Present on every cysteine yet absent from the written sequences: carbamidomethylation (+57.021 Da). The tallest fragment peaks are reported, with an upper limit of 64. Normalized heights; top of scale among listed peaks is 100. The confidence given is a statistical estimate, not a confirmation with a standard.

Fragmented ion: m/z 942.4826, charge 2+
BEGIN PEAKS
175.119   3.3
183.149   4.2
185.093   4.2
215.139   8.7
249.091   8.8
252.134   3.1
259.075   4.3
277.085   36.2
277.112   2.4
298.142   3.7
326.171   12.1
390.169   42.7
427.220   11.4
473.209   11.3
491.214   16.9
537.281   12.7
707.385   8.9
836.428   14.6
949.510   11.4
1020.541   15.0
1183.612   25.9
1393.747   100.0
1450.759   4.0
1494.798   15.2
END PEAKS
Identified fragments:
* 175.119 = y(1)
* 537.281 = y(5)
* 707.385 = y(7)
* 836.428 = y(8)
* 949.510 = y(9)
* 1020.541 = y(10)
* 1183.612 = y(11)
* 1393.747 = y(13)
* 1494.798 = y(14)
* 277.085 = b(2)
* 390.169 = b(3)
* 491.214 = b(4)
* 259.075 = b(2)-H2O
* 326.171 = b(3)-CH4SO
* 427.220 = b(4)-CH4SO
* 473.209 = b(4)-H2O
* 249.091 = a(2)
* 215.139 = int(LT)
Possible peptides: {"M(ox)ELTPIYAIEAVGSFAR": "99%"}
PTMs: oxidation on M1 | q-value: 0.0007 | Precursor neutral mass: 1882.951 Da | Order taken from the database: M1-E2, P5-I6, A11-V12, G13-A16

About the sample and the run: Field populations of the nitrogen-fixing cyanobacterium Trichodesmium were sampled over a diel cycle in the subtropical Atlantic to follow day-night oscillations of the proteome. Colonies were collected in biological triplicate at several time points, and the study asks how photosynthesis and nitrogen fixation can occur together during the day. Hand-picked colonies rinsed in filtered seawater, collected on 0.2 µm filters and flash frozen; SDS protein extraction, tube-gel trypsin digestion; 4 h C18 nanoLC gradient on a Q Exactive HF, MS1 m/z 380-1280, data-dependent acquisition. Experimental condition: organism: Trichodesmium; material: colonies of mixed morphology; setting: open ocean surface, subtropical Atlantic; extract: SDS protein extract, tryptic digest. Digestion protease: trypsin. MS instrument: Q Exactive HF.